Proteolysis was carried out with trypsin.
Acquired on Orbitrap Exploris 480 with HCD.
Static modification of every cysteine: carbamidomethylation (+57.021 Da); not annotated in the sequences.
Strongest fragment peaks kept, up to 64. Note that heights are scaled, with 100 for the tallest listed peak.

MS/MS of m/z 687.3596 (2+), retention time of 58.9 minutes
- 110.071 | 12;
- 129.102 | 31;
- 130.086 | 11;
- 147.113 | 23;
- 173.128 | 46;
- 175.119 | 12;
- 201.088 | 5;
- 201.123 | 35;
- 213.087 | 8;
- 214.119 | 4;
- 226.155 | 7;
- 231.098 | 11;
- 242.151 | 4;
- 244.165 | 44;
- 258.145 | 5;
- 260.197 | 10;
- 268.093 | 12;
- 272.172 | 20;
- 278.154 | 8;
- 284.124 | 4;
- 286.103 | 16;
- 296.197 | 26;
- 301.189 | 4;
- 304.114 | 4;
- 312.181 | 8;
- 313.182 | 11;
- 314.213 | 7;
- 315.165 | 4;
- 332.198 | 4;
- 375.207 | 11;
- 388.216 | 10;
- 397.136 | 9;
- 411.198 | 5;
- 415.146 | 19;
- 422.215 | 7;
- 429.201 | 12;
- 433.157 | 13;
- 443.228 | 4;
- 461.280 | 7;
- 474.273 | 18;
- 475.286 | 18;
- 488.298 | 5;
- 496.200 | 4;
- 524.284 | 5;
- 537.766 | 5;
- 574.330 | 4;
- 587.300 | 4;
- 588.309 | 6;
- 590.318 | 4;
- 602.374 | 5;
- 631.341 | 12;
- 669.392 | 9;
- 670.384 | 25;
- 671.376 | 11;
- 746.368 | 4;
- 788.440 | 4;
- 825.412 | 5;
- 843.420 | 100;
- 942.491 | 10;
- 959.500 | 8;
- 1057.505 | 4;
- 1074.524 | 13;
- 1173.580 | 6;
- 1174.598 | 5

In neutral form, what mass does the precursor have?
In daltons, 1372.705, from (m/z − 1.00728) × 2.

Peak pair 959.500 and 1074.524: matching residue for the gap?
The residue matching the gap of 115.024 is aspartate (D), residue mass 115.027.

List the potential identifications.
1. SLVDGNGEKPVMK (99%)

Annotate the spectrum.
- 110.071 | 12 n/a;
- 129.102 | 31 y1-H2O;
- 130.086 | 11 y1-NH3;
- 147.113 | 23 y1;
- 173.128 | 46 a2;
- 175.119 | 12 n/a;
- 201.088 | 5 n/a;
- 201.123 | 35 b2;
- 213.087 | 8 n/a;
- 214.119 | 4 n/a;
- 226.155 | 7 n/a;
- 231.098 | 11 n/a;
- 242.151 | 4 n/a;
- 244.165 | 44 n/a;
- 258.145 | 5 n/a;
- 260.197 | 10 n/a;
- 268.093 | 12 n/a;
- 272.172 | 20 n/a;
- 278.154 | 8 y2;
- 284.124 | 4 n/a;
- 286.103 | 16 n/a;
- 296.197 | 26 n/a;
- 301.189 | 4 n/a;
- 304.114 | 4 n/a;
- 312.181 | 8 n/a;
- 313.182 | 11 n/a;
- 314.213 | 7 n/a;
- 315.165 | 4 int(GEK);
- 332.198 | 4 n/a;
- 375.207 | 11 n/a;
- 388.216 | 10 n/a;
- 397.136 | 9 n/a;
- 411.198 | 5 n/a;
- 415.146 | 19 n/a;
- 422.215 | 7 n/a;
- 429.201 | 12 n/a;
- 433.157 | 13 n/a;
- 443.228 | 4 y8-NH3^2;
- 461.280 | 7 n/a;
- 474.273 | 18 y4;
- 475.286 | 18 n/a;
- 488.298 | 5 n/a;
- 496.200 | 4 n/a;
- 524.284 | 5 n/a;
- 537.766 | 5 y10^2;
- 574.330 | 4 n/a;
- 587.300 | 4 y11^2;
- 588.309 | 6 n/a;
- 590.318 | 4 n/a;
- 602.374 | 5 y5;
- 631.341 | 12 n/a;
- 669.392 | 9 n/a;
- 670.384 | 25 n/a;
- 671.376 | 11 n/a;
- 746.368 | 4 n/a;
- 788.440 | 4 y7;
- 825.412 | 5 n/a;
- 843.420 | 100 n/a;
- 942.491 | 10 n/a;
- 959.500 | 8 y9;
- 1057.505 | 4 y10-NH3;
- 1074.524 | 13 y10;
- 1173.580 | 6 y11;
- 1174.598 | 5 n/a

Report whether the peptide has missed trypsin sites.
No.

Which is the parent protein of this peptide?
Lymphocyte-specific helicase (Hells, Q60848), residues 98 to 110.

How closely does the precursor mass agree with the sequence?
Theory gives m/z 687.3583; the error is then +1.9 ppm.